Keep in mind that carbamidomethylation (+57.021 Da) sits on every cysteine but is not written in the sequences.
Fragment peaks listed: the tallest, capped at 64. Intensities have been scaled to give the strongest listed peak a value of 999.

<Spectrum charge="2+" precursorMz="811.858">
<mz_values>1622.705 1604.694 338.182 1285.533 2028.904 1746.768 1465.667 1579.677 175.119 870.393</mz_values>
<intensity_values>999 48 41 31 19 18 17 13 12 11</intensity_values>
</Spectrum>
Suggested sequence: (+27.99)-EREYFSNTTEYR
Chance of being right: 35%
Identified fragments: 175.12 y1 +R, 338.18 y2 +Y, 870.39 y7, 1465.67 y11, 1285.53 b10, 1622.71 precursor

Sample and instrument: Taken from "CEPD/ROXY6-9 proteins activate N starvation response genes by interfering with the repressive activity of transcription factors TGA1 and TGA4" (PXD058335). The biological material was derived from Arabidopsis thaliana. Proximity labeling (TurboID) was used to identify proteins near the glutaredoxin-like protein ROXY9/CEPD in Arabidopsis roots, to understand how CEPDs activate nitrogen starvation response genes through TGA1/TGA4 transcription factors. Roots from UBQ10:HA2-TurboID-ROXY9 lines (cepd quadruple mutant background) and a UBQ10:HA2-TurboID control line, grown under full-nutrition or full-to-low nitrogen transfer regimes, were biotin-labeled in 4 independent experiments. Experimental condition: strain: Col-0; material: root; treatment: biotin 150 µM, 1 h; extract: streptavidin pull-down of biotinylated proteins. The proteins had been digested by trypsin. Which instrument? Q Exactive HF. Charge deconvolution was applied to those fragments whose charge was readable.